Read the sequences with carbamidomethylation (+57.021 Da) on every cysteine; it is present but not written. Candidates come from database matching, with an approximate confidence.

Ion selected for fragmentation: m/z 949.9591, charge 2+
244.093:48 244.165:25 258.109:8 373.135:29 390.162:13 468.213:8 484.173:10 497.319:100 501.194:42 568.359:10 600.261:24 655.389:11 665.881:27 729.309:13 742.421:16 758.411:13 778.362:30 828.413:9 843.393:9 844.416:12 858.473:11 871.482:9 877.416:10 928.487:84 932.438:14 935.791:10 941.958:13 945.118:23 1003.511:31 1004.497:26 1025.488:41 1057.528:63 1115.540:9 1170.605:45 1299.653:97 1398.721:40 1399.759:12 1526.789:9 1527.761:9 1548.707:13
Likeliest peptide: DQEQVELEGESSAPPRK
Confidence in the match: 0.99
PTMs: none
Molecular formula: C78H127N23O32
Calculated mass: 1897.9017 Da
Protein match: DET1- and DDB1-associated protein 1 (DDA1, Q9BW61)
Order not shown by the fragments: D1-Q2, G9-E10, P14-K17
Fragment annotation:
- b2, 244.093
- internal-QE, 258.109
- b3, 373.135
- b4-NH3, 484.173
- y4, 497.319
- b4, 501.194
- y5, 568.359
- b5, 600.261
- y6, 655.389
- b6, 729.309
- y7, 742.421
- y15^2, 828.413
- y9, 928.487
- y10, 1057.528
- y11, 1170.605
- y12, 1299.653
- y13, 1398.721
- y14, 1526.789

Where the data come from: The analysed material came from Homo sapiens. These are HCD spectra.